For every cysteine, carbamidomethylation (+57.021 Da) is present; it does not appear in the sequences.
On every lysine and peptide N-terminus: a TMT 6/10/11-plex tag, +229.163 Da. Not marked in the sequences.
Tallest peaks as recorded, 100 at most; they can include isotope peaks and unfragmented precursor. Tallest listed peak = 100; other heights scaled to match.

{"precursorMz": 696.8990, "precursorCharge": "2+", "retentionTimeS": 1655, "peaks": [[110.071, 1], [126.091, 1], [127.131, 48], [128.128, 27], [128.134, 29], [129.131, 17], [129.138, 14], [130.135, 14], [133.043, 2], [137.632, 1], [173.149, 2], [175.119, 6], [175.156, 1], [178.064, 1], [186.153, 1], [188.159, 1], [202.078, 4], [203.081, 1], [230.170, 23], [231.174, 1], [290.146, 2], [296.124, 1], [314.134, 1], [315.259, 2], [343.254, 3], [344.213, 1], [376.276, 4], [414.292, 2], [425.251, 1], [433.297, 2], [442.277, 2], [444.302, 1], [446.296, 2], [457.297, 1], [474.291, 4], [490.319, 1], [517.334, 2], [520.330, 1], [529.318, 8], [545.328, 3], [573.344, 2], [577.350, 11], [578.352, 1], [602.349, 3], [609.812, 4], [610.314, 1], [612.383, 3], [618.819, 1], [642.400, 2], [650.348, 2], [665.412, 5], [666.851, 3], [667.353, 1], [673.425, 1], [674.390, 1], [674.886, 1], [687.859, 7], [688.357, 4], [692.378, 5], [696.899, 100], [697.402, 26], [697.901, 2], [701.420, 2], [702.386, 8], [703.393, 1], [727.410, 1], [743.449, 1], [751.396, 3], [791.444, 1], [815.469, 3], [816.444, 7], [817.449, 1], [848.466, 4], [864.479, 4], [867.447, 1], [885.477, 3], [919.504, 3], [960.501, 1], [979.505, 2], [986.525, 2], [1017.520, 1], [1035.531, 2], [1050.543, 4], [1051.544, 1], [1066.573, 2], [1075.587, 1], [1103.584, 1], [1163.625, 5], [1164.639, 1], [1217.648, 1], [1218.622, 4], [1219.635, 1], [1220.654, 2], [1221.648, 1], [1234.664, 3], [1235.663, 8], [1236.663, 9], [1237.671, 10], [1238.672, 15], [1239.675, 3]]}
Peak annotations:
376.276: y1
490.319: y2
650.348: y3
751.396: y4
864.479: y5
979.505: y6
1050.543: y7
343.254: b1
414.292: b2
529.318: b3
642.400: b4
743.449: b5
1017.520: b7
885.477: b6-H2O
315.259: a1
696.899: parent²⁺
133.043: imm C(cam)
230.170: cleaved tag
127.131: tag reporter
128.128: tag reporter
128.134: tag reporter
129.131: tag reporter
129.138: tag reporter
130.135: tag reporter
231.174: cleaved tag iso1
697.402: parent²⁺ iso1
697.901: parent²⁺ iso2
1051.544: y7 iso1
Best hit: LADITCNK (99%)
PTMs: only the fixed ones
Explained intensity: 63%
Cleavages seen: 7 of 7
Specificity: one end was not made by the enzyme

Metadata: Sample organism: Chryseobacterium sp. P567. The sample: strain: WX1; material: cells; time: 24 h; medium: doxycycline degradation medium. Proteins were digested with trypsin. The mass spectrometer used was Orbitrap Exploris 480, with HCD as the fragmentation method.